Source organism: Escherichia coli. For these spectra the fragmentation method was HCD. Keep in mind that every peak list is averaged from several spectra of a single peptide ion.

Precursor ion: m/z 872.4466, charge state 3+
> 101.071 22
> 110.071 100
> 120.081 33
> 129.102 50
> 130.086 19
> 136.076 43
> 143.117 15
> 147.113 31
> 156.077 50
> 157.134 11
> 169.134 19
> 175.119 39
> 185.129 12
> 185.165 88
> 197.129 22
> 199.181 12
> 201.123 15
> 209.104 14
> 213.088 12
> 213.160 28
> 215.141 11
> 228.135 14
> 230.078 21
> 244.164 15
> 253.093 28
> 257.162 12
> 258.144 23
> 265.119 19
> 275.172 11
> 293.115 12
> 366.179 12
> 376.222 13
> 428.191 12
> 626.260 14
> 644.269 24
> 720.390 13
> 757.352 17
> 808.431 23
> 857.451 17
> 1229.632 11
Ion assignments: imm H = 110.071 | y1 = 156.077 | imm Y = 136.076 | b5 = 644.269 | internal LGS = 258.144 | y9 = 808.431 | b4²⁺ = 265.119 | b6 = 757.352 | b5-H2O = 626.260 | y2-H2O = 209.104 | internal VYL = 376.222 | b2 = 293.115 | internal HDI = 366.179 | y5 = 428.191 | b10 = 1229.632
Candidate: EYVHDIPVYLIVHDNPGLLGSGAH
Chance of being right: 90%
Mods: none
Matched intensity: 40%
Protein match: Glucokinase (glk, P0A6V8)
Protein positions: 289-312
Protein's organism: Escherichia coli